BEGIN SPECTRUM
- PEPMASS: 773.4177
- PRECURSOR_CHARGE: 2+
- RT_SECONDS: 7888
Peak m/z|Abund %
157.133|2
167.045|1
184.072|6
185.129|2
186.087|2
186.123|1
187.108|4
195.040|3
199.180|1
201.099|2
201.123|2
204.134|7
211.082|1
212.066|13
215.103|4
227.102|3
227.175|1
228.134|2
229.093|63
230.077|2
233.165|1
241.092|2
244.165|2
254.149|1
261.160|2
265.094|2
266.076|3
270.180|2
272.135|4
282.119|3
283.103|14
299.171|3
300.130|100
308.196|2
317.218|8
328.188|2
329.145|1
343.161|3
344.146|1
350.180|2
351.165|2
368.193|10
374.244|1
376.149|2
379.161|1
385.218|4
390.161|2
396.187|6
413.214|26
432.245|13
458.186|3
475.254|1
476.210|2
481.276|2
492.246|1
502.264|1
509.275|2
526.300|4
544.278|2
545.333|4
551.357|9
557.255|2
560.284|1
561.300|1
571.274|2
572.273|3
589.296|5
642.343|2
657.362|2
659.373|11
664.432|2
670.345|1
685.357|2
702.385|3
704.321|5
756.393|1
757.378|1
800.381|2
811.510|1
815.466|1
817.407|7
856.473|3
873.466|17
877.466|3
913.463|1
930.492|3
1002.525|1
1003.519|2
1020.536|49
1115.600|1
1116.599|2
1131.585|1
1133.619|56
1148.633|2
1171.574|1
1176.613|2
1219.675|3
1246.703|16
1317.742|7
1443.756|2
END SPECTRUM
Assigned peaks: 204.134 = y2 +GK; 317.218 = y3 +L; 432.245 = y4 +D; 545.333 = y5 +I; 659.373 = y6 +N; 873.466 = y8 +VD; 1020.536 = y9 +F; 1133.619 = y10 +I; 1246.703 = y11 +I; 1317.742 = y12 +A; 229.093 = b2 +NN; 300.130 = b3 +A; 413.214 = b4 +I; 526.300 = b5 +I; 186.123 = y2-H2O; 187.108 = y2-NH3; 642.343 = y6-NH3; 756.393 = y7-H2O; 757.378 = y7-NH3; 1002.525 = y9-H2O; 1115.600 = y10-H2O; 1116.599 = y10-NH3; 211.082 = b2-H2O; 212.066 = b2-NH3; 282.119 = b3-H2O; 283.103 = b3-NH3; 396.187 = b4-NH3; 509.275 = b5-NH3; 201.099 = a2; 272.135 = a3; 385.218 = a4; 157.133 = AI-CO internal; 185.129 = AI internal; 186.087 = NA internal; 199.180 = II-CO internal; 215.103 = VD internal; 227.175 = II internal; 228.134 = NI internal; 230.077 = DN internal; 233.165 = IF-CO internal; 261.160 = IF internal; 299.171 = NAI internal; 329.145 = VDN internal; 343.161 = DNI internal; 374.244 = IIF internal; 458.186 = DNID internal; 475.254 = IFVD internal; 476.210 = FVDN internal
Best candidate: NNAIIFVDNIDLGK - near certain
Modifications: none
Theoretical neutral mass: 1544.8199 Da
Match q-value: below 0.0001
Protein match: Large ribosomal subunit protein uL4 (rplD, O66432)
Location: 109-122
Neutral mass: 1544.821 Da
Order not shown by the fragments: V7-D8, G13-K14

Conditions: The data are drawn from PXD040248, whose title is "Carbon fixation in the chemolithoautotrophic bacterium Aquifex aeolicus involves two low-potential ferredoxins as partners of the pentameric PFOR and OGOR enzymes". Taxonomy: Aquifex aeolicus. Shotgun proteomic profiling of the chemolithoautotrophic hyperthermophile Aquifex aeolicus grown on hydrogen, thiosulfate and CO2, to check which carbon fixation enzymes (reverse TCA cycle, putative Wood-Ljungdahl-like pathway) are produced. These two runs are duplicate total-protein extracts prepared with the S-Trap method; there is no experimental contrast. Sample details: strain: VF5; material: cells; medium: SME mineral medium with thiosulfate under H2/CO2; time: late exponential phase; extract: total protein extract (5% SDS), S-Trap digestion. Proteins were cut into peptides with trypsin. The mass spectrometer used was Q Exactive, with HCD as the fragmentation method.